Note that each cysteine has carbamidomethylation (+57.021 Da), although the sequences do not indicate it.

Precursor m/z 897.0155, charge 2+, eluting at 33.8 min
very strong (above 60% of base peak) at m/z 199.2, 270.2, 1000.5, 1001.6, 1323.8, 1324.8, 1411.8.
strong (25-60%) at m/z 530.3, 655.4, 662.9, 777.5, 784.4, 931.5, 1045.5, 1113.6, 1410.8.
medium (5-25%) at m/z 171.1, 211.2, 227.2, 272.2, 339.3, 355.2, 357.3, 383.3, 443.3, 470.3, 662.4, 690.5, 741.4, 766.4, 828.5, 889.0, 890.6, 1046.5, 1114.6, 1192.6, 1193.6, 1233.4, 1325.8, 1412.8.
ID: VVAISPLIGDNAISGPAAK, 99%
Modifications: none
Molecular formula: C80H137N21O25
Theoretical neutral mass: 1792.0094 Da
Cleavages seen: 9 of 18
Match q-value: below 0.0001
From protein: LPPG domain containing protein (Nmar_0626, A9A393)
Residues: 230-248
Protein's organism: Nitrosopumilus maritimus
Measured neutral mass: 1792.016 Da
Order not shown by the fragments: P6-L7, G9-D10, N11-I13, G15-K19
Identified fragments:
- a2, 171.1
- b2, 199.2
- b3, 270.2
- y3-17, 272.2
- a4, 355.2
- b4, 383.3
- y5, 443.3
- b5, 470.3
- y6, 530.3
- b7-18 or y14^2, 662.4
- y9, 828.5
- y11, 1000.5
- y11 M+1, 1001.6
- y12, 1113.6
- y12 M+1, 1114.6
- y14, 1323.8
- y15, 1410.8
- y15 M+1, 1411.8

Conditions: Sample source (organism): Nitrosopumilus maritimus SCM1. Sample details: strain: SCM1; material: whole cells; medium: trace metal clean medium with 1 mM ammonia. Cleavage enzyme: trypsin. The peptides were measured on Orbitrap Fusion. Fragment masses are of low resolution, good to about 0.5 m/z.